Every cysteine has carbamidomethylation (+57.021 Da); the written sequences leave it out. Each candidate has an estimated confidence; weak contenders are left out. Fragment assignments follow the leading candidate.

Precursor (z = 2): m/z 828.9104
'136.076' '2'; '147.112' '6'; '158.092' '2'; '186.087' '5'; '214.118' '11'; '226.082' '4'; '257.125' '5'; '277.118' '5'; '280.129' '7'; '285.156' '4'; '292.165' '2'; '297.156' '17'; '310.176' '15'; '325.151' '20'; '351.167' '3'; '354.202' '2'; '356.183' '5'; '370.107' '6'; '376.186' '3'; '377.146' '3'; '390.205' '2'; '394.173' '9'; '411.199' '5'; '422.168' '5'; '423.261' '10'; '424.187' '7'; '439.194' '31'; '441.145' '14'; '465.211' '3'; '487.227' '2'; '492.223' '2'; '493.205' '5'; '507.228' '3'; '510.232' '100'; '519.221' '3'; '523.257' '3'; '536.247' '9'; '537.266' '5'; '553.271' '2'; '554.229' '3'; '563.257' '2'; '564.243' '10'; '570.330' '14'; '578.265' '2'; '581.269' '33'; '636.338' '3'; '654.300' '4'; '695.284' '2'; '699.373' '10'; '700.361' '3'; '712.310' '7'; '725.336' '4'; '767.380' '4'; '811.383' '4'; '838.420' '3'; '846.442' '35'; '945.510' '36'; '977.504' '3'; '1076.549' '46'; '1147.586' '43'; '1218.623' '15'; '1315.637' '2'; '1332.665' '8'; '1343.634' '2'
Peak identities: imm(Y) 136.076 | y1 147.112 | int(NA-CO) 158.092 | int(NA) 186.087 | int(NV) 214.118 | b2 226.082 | int(NAA) 257.125 | int(FE) 277.118 | int(VNA) 285.156 | y2-H2O 292.165 | a3 297.156 | y2 310.176 | b3 325.151 | int(VFE) 376.186 | int(EFL) 390.205 | a4 411.199 | b4-NH3 422.168 | y3 423.261 | int(FEF) 424.187 | b4 439.194 | b5-H2O 492.223 | b5-NH3 493.205 | int(MVFE) 507.228 | b5 510.232 | int(VFEF) 523.257 | a6 553.271 | b6-H2O 563.257 | b6-NH3 564.243 | y4 570.330 | b6 581.269 | b7-NH3 695.284 | y5 699.373 | b7 712.310 | b8 811.383 | y6 846.442 | y7 945.510 | y8 1076.549 | y9 1147.586 | y10 1218.623 | y11-NH3 1315.637 | y11 1332.665
Call: [Gln->pyro-Glu]-QNVNAAMVFEFLYK
Confidence: 99%
Mods: cyclisation to pyroglutamate on the N-terminus | Precursor error: +2.7 ppm | Backbone bonds with an ion: 12 of 13 | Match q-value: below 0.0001 | Taxon: Homo sapiens | Observed mass: 1655.806 Da | Residues the ladder does not order: Q1-N2

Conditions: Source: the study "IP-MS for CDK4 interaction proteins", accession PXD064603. Organism: Homo sapiens. Sample conditions: strain: HEK-293T; material: cells; genotype: Flag empty vector; treatment: anti-Flag immunoprecipitation; time: 48 h after transfection; extract: Flag M2-agarose pull-down, SDS-PAGE. Protease: trypsin. MS2 spectra: HCD, acquired on Orbitrap Fusion Lumos.